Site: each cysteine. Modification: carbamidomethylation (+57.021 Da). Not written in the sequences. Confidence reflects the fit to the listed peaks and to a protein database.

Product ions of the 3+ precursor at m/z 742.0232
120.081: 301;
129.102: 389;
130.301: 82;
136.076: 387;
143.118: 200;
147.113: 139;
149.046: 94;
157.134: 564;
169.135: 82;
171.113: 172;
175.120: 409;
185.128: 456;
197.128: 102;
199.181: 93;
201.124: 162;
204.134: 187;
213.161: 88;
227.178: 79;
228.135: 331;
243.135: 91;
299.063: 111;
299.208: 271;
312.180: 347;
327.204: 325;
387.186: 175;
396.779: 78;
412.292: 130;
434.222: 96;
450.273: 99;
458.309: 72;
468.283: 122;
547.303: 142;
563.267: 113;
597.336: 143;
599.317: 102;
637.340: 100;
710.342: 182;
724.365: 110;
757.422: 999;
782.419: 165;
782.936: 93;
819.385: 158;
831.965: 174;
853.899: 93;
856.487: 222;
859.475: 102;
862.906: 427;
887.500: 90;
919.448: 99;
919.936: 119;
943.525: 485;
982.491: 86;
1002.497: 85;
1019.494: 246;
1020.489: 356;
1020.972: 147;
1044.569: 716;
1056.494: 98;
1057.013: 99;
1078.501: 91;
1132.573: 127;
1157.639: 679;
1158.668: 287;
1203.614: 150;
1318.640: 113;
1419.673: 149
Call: not identified
Measured neutral mass: 2223.048 Da

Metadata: Digestion enzyme: trypsin. Source instrument: Q Exactive HF.